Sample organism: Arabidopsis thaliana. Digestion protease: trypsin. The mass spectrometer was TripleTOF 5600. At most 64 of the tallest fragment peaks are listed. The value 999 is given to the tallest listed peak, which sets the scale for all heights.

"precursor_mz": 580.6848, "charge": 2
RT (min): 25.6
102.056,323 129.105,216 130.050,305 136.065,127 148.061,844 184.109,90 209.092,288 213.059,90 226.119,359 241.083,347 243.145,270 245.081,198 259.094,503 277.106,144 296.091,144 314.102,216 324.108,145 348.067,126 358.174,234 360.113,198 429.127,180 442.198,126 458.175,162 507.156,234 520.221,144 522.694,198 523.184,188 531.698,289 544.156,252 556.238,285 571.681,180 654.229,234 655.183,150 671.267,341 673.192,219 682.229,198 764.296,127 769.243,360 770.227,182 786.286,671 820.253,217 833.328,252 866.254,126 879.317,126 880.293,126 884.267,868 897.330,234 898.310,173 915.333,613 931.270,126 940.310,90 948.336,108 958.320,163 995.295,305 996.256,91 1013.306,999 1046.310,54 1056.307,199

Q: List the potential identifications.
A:
* NKDS[+79.9663]EDDEE [high]

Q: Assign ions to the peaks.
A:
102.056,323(E immonium) 129.105,216(?) 130.050,305(y1-H2O) 136.065,127(?) 148.061,844(y1) 184.109,90(?) 209.092,288(?) 213.059,90(?) 226.119,359(b2-NH3) 241.083,347(?) 243.145,270(b2) 245.081,198(?) 259.094,503(y2-H2O) 277.106,144(y2) 296.091,144(?) 314.102,216(?) 324.108,145(?) 348.067,126(?) 358.174,234(b3) 360.113,198(?) 429.127,180(?) 442.198,126(?) 458.175,162(b8-H3PO4++) 507.156,234(y4) 520.221,144(?) 522.694,198(?) 523.184,188(?) 531.698,289(precursor-H3PO4++) 544.156,252(?) 556.238,285(b5-H3PO4) 571.681,180(precursor-H2O++) 654.229,234(?) 655.183,150(?) 671.267,341(b6-H3PO4) 673.192,219(?) 682.229,198(?) 764.296,127(?) 769.243,360(b6) 770.227,182(?) 786.286,671(b7-H3PO4) 820.253,217(y7-H3PO4) 833.328,252(?) 866.254,126(b7-H2O) 879.317,126(?) 880.293,126(?) 884.267,868(b7) 897.330,234(?) 898.310,173(?) 915.333,613(b8-H3PO4) 931.270,126(?) 940.310,90(?) 948.336,108(y8-H3PO4) 958.320,163(?) 995.295,305(b8-H2O) 996.256,91(?) 1013.306,999(b8) 1046.310,54(y8) 1056.307,199(?)

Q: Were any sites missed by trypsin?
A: Missed after K2; count 1.

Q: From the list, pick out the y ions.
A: y1, y2, y4 and y8.

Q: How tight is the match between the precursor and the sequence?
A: Expected m/z 580.6850; deviation -0.3 ppm.